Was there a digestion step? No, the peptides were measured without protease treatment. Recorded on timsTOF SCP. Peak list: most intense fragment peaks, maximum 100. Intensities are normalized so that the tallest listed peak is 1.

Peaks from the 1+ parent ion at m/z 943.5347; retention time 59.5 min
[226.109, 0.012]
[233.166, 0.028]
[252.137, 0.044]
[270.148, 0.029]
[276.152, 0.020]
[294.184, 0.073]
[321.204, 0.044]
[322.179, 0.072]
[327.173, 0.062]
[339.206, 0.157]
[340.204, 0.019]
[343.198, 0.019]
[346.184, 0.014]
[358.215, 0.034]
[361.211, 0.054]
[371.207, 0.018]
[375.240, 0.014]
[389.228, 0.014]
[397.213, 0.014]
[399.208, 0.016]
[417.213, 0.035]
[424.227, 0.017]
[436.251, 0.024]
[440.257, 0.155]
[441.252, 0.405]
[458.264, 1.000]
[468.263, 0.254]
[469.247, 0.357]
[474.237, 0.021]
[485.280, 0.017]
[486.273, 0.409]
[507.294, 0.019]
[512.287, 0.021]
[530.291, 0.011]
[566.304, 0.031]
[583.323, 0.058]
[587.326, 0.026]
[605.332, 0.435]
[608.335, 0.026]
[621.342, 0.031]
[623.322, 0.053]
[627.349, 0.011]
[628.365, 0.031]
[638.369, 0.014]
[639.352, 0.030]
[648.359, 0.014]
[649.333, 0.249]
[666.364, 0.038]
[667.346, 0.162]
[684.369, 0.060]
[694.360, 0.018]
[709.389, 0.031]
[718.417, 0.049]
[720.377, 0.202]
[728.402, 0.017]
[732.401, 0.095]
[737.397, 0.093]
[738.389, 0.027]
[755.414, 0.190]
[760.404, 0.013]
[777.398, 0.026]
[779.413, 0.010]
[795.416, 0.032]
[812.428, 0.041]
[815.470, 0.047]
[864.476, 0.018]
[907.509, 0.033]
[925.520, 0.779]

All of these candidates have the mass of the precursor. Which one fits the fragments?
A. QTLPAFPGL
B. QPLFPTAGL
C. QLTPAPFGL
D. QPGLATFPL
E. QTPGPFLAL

Answer: B
The number of matched b and y ions is 5 for A, 11 for B, 6 for C, 3 for D and 3 for E.

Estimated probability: 0.99
What each peak is: {"internal PTA-18": 252.137, "internal PTA": 270.148, "internal PTAG": 327.173, "b_3": 339.206, "b_3 isotope": 340.204, "y_4-18": 343.198, "internal PLF": 358.215, "y_4": 361.211, "internal FPTA": 417.213, "y_5-18": 440.257, "y_5": 458.264, "b_4-18": 468.263, "b_4-17": 469.247, "b_4": 486.273, "b_5-17": 566.304, "b_5": 583.323, "y_6-18": 587.326, "y_6": 605.332, "internal PLFPTA": 627.349, "b_6-18": 666.364, "b_6-17": 667.346, "b_6": 684.369, "y_7": 718.417, "b_7-18": 737.397, "b_7-17": 738.389, "b_7": 755.414, "b_8-17": 795.416, "b_8": 812.428, "y_8": 815.470, "prec-18": 925.520}